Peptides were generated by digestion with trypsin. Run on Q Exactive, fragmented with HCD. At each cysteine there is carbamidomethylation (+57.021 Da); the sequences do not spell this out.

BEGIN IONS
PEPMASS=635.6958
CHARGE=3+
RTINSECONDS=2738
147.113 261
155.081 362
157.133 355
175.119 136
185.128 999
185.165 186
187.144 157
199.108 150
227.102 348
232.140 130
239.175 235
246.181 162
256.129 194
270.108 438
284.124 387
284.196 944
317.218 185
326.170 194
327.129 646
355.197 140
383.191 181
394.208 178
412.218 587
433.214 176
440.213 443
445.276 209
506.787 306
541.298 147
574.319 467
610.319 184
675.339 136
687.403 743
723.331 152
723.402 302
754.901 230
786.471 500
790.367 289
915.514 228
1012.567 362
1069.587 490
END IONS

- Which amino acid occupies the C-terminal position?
  Lysine (K)

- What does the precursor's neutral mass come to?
  With 1.00728 as the proton mass, (m/z − 1.00728) × 3 = 1904.066 Da.

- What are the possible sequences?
  1. IAVLPGDGIGPEVIEQAVK: confident

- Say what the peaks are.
  y1 at 147.113, int. PG at 155.081, a2 at 157.133, b2 at 185.128, int. PE-CO at 199.108, int. PE at 227.102, y2 at 246.181, int. PGD at 270.108, int. GPE at 284.124, b3 at 284.196, y3 at 317.218, int. PEV at 326.170, int. PGDG at 327.129, int. LPGD at 383.191, int. PGDGI at 440.213, y4 at 445.276, y9++ at 506.787, y16+++ at 541.298, y5 at 574.319, y6 at 687.403, b8 at 723.402, y15++ at 754.901, y7 at 786.471, y8 at 915.514, y9 at 1012.567, y10 at 1069.587